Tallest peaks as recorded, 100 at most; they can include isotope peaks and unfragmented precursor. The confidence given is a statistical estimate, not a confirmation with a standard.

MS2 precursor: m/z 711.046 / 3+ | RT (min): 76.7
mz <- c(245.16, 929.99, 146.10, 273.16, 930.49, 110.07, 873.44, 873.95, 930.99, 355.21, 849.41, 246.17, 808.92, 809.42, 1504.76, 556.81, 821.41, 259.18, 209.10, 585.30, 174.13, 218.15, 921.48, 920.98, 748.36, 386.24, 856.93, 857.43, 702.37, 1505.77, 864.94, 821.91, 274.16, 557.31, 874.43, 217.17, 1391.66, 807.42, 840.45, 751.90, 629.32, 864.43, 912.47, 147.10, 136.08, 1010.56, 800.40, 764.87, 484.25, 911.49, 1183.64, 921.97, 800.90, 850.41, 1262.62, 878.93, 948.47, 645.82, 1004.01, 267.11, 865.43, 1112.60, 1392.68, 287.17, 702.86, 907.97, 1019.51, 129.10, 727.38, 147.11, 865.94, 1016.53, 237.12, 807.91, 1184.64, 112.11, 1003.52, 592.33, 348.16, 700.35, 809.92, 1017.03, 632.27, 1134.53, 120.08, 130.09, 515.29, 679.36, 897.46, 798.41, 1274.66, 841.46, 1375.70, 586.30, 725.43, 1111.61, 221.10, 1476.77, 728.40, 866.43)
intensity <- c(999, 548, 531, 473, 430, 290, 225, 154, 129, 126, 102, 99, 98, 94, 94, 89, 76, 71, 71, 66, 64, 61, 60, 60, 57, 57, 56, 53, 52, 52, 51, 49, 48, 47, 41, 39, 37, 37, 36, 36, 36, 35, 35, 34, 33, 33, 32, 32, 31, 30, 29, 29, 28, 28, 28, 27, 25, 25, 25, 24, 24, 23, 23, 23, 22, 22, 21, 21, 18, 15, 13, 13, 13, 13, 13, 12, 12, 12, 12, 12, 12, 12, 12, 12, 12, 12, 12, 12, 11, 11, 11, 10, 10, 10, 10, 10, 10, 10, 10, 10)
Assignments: 147.11 is y1; 218.15 is y2; 355.21 is y3; 484.25 is y4; 585.30 is y5; 748.36 is y6; 849.41 is y7; 948.47 is y8; 1019.51 is y9; 1134.53 is y10; 645.82 is y11++; 702.37 is y12++; 751.90 is y13++; 808.92 is y14++; 873.44 is y15++; 929.99 is y16++; 1003.52 is y17++; 273.16 is b2; 386.24 is b3; 515.29 is b4; 629.32 is b5; 728.40 is b6; 1112.60 is b9; 556.81 is b9++; 1183.64 is b10; 592.33 is b10++; 129.10 is y1-H2O; 130.09 is y1-NH3; 800.40 is y14-NH3++; 864.43 is y15-H2O++; 864.94 is y15-NH3++; 920.98 is y16-H2O++; 245.16 is a2; 209.10 is int. HA; 267.11 is int. EH; 110.07 is Imm-H; 120.08 is Imm-F; 136.08 is Imm-Y; 246.17 is a2 isotope; 274.16 is b2 isotope; 557.31 is b9++ isotope; 586.30 is y5 isotope; 702.86 is y12++ isotope; 800.90 is y14-NH3++ isotope; 809.42 is y14++ isotope; 809.92 is y14++ 2nd isotope; 850.41 is y7 isotope; 873.95 is y15++ isotope; 921.48 is y16-H2O++ isotope; 930.49 is y16++ isotope; 930.99 is y16++ 2nd isotope; 1004.01 is y17++ isotope; 1184.64 is b10 isotope
Top hit: [Delta:H(2)C(2)]-VFLENVIRDAVTYTEHAK - 0.80
Precursor neutral mass: 2130.116 Da

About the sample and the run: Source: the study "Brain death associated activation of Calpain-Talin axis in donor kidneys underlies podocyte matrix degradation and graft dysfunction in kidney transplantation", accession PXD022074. The biological material was derived from Homo sapiens. Digestion protease: trypsin. Spectrometer: Q Exactive HF.